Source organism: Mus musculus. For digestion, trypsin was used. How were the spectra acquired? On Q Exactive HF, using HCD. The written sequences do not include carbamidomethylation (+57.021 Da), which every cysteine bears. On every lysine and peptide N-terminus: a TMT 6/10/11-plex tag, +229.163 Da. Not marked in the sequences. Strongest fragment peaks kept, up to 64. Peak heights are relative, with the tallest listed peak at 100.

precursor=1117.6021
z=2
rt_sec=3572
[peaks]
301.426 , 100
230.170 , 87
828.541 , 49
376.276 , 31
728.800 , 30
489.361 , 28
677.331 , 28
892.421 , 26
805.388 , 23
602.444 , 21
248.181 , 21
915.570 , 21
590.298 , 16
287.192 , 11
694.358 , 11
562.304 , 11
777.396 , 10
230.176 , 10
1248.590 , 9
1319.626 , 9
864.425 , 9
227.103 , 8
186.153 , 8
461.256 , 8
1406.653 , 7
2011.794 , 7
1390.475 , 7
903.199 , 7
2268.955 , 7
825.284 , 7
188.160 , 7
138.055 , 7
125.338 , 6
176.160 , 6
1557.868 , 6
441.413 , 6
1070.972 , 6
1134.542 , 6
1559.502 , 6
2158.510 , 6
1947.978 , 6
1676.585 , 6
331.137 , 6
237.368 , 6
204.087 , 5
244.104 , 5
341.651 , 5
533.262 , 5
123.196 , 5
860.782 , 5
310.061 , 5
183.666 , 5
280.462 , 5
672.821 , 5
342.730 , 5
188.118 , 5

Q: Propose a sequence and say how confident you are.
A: GSSESQSLENASPEILK [0.99]

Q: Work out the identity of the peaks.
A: [(376.276, "y1"), (489.361, "y2"), (602.444, "y3"), (828.541, "y5"), (915.570, "y6"), (1557.868, "y12"), (287.192, "b1"), (461.256, "b3"), (590.298, "b4"), (677.331, "b5"), (805.388, "b6"), (892.421, "b7"), (1134.542, "b9"), (1248.590, "b10"), (1319.626, "b11"), (1406.653, "b12"), (562.304, "a4"), (777.396, "a6"), (864.425, "a7"), (230.170, "tag ion")]

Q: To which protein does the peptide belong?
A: Remodeling and spacing factor 1 (Rsf1, E9PWW9), residues 657 to 673.